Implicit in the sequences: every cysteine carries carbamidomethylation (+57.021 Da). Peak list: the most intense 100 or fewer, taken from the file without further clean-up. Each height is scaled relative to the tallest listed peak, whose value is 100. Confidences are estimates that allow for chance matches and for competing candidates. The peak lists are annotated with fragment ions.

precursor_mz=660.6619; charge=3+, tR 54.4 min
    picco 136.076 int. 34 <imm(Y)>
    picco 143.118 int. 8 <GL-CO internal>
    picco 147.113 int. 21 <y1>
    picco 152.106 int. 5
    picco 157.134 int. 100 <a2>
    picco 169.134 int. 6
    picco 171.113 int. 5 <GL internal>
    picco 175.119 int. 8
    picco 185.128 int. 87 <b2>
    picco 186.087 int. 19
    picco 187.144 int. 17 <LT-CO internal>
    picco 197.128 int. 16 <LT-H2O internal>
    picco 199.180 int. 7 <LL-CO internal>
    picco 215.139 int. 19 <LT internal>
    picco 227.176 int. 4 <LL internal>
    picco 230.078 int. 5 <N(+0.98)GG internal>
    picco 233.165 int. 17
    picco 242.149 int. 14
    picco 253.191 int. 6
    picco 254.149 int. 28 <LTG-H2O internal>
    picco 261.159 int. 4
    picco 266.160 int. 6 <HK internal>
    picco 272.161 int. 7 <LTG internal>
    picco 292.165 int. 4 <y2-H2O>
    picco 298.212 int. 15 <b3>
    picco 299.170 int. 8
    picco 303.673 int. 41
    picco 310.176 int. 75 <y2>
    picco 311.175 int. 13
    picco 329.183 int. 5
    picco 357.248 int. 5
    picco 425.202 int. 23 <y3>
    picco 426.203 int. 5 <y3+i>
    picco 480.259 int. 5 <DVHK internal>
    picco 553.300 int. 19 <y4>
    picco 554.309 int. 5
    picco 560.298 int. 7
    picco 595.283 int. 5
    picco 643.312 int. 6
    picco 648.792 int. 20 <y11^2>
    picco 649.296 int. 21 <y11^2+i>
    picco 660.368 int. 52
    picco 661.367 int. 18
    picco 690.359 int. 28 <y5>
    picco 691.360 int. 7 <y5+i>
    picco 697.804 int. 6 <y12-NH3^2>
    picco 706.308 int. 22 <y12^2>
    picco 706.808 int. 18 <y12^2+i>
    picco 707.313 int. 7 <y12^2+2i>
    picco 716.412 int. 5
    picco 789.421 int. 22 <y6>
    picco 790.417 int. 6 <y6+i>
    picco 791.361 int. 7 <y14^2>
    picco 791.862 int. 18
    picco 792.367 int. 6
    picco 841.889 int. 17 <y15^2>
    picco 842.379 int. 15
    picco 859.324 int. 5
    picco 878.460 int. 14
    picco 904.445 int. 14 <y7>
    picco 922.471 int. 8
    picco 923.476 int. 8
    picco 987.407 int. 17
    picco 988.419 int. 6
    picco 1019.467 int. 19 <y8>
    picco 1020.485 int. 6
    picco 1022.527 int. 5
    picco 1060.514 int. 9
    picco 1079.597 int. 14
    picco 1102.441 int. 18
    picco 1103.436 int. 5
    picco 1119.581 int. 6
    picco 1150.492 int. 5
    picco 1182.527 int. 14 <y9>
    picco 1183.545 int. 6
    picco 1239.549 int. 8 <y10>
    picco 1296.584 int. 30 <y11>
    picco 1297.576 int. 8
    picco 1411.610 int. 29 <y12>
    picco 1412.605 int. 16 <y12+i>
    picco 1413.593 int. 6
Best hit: ALLTGLN(+0.98)GGYDDVHKDYK
ID confidence: 0.99
Other candidates: nothing close
PTMs: deamidation on N7
Chemical formula: C88H134N22O30
Precursor error: +0.1 ppm
Intensity explained: 66%
Bond coverage: 15 of 17
Measured neutral mass: 1978.964 Da

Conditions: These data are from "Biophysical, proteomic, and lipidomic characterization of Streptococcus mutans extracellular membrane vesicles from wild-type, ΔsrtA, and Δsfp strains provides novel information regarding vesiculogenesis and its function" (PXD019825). The sample under study is from Streptococcus mutans serotype C. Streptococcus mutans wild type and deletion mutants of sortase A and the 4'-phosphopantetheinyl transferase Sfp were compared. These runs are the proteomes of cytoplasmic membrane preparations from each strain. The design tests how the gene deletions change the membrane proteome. Recorded for this sample: material: cytoplasmic membrane; medium: Terleckyj defined medium; genotype: wild type. The proteins were cleaved with trypsin. Mass spectrometer: Q Exactive HF.